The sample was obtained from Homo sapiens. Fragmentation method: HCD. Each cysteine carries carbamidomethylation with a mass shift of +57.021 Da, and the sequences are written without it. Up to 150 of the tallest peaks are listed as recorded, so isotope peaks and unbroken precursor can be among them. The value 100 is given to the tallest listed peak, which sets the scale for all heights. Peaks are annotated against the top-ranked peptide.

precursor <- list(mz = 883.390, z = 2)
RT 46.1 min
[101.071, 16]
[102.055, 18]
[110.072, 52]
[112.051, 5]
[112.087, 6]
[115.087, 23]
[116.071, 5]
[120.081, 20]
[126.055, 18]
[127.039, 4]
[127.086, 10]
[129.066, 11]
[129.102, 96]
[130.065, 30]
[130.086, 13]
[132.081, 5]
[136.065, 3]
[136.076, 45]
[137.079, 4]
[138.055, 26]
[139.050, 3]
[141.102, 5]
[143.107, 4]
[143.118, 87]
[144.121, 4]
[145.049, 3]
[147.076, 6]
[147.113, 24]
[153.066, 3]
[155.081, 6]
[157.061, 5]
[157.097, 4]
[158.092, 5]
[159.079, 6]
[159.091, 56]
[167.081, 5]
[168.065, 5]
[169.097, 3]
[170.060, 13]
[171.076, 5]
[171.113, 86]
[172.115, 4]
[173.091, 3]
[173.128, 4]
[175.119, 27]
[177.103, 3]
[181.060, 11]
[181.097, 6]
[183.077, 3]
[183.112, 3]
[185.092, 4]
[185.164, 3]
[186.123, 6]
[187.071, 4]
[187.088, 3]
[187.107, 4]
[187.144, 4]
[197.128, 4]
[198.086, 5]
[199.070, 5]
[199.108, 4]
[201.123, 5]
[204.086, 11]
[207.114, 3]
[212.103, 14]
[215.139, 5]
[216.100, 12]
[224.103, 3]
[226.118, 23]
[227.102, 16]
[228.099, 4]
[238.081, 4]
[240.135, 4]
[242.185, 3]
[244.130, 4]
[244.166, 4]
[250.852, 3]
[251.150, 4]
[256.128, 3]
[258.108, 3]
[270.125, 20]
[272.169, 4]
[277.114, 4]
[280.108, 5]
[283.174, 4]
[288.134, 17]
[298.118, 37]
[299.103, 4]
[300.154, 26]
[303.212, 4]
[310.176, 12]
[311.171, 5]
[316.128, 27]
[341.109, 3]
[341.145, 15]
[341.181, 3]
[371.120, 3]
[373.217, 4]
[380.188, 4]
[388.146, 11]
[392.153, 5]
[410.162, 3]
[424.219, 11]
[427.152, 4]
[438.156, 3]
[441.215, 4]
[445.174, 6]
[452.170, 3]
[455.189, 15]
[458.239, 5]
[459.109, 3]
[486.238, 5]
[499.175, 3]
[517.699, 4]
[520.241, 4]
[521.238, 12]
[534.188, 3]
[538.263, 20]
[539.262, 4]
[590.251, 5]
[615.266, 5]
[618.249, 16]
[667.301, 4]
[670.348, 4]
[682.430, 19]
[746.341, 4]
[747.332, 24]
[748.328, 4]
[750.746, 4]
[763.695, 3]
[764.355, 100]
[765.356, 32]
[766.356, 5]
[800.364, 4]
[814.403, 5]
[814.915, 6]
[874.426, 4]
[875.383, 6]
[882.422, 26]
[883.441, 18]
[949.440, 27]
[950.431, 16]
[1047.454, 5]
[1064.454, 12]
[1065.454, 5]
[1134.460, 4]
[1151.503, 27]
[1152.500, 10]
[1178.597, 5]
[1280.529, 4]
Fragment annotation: 147.113 -> y1 +K | 310.176 -> y2 +Y | 424.219 -> y3 +N | 538.263 -> y4 +N | 667.301 -> y5 +E | 764.355 -> y6 +P | 949.440 -> y8 +GQ | 1064.454 -> y9 +N(deam) | 1151.503 -> y10 +S | 1280.529 -> y11 +E | 171.113 -> b2 +AV | 300.154 -> b3 +E | 486.238 -> b4 +W | 615.266 -> b5 +E | 129.102 -> y1-H2O | 130.086 -> y1-NH3 | 521.238 -> y4-NH3 | 746.341 -> y6-H2O | 747.332 -> y6-NH3 | 875.383 -> y7-NH3 | 1047.454 -> y9-NH3 | 1134.460 -> y10-NH3 | 143.118 -> a2 | 458.239 -> a4 | 199.108 -> internal PE-CO | 226.118 -> internal QP | 227.102 -> internal PE | 288.134 -> internal EW-CO | 298.118 -> internal EW-H2O | 316.128 -> internal EW | 341.145 -> internal PEN | 388.146 -> internal SN(deam)GQ | 392.153 -> internal NNY | 445.174 -> internal EWE | 455.189 -> internal PENN | 618.249 -> internal PENNY | 101.071 -> Imm-Q | 102.055 -> Imm-E | 136.076 -> Imm-Y | 159.091 -> Imm-W | 137.079 -> Imm-Y 13C | 144.121 -> a2 13C | 172.115 -> b2 13C | 539.262 -> y4 13C | 748.328 -> y6-NH3 13C | 765.356 -> y6 13C | 766.356 -> y6 13C2 | 1065.454 -> y9 13C | 1152.500 -> y10 13C
Putative peptide: AVEWESN(deam)GQPENNYK
Confidence in the match: 0.85
Competing matches: AVEWESNGQ(deam)PENNYK [0.10]
The fragments leave the site open.
Molecular formula: C76H108N20O29
Calculated monoisotopic mass: 1764.7591 Da
Explained intensity: 59%
Bonds covered: 12 of 14
Measured neutral mass: 1764.765 Da